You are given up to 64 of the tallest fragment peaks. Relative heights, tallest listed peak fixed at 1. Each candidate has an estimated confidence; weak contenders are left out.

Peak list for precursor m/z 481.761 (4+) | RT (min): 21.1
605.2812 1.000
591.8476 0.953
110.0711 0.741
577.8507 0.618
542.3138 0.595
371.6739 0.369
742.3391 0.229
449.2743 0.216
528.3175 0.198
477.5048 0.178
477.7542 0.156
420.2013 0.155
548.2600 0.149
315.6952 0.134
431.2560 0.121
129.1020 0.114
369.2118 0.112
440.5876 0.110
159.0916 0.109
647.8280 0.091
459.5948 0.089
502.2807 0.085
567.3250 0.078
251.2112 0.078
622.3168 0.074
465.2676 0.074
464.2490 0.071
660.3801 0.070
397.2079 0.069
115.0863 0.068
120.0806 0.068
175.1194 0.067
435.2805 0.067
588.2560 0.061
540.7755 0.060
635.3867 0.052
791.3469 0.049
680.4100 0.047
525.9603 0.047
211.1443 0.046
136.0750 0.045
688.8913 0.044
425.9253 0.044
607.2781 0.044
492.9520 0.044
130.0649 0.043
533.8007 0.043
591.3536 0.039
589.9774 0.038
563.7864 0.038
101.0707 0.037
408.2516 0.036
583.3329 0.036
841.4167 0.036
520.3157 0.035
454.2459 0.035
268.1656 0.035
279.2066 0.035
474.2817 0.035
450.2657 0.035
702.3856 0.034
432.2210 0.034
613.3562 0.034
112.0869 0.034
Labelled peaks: 175.1194 y1 | 420.2013 y3 | 548.2600 y4 | 605.2812 y5 | 742.3391 y6 | 371.6739 y6++ | 841.4167 y7 | 563.7864 y9++ | 647.8280 y11++ | 432.2210 y11+++ | 589.9774 y15+++ | 474.2817 b4 | 315.6952 b5++ | 449.2743 b8++ | 542.3138 b9++ | 591.8476 b10++ | 660.3801 b11++ | 440.5876 b11+++ | 688.8913 b12++ | 459.5948 b12+++ | 502.2807 b13+++ | 525.9603 b14+++ | 588.2560 y5-NH3 | 613.3562 b5-NH3 | 533.8007 b9-NH3++ | 583.3329 b10-NH3++ | 477.5048 p-NH3++++ | 268.1656 internal PAV | 454.2459 internal PAVW | 101.0707 Q immonium | 110.0711 H immonium | 112.0869 R-NH3 immonium | 120.0806 F immonium | 159.0916 W immonium | 477.7542 p-NH3++++ isotope
Best hit: RFGLRPAVWVHGQAC(pam)R
Assignment confidence: 85%
Formula: C86H134N30O19S
Theoretical neutral mass: 1923.0162 Da
Source protein: Transcription termination factor Rho (rho, B2UQ10)
Taxon: Akkermansia muciniphila
Precursor neutral mass: 1923.015 Da
Stretches of unproven order: F2-L4, P6-A7

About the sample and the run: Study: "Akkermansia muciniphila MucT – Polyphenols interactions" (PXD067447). Source species: Akkermansia muciniphila ATCC BAA-835. Sample details: strain: MucT (ATCC BAA-835); material: cells; medium: basal medium; treatment: vehicle control; time: 21 h. Proteins were proteolysed with trypsin. Instrument: Orbitrap Exploris 480, HCD.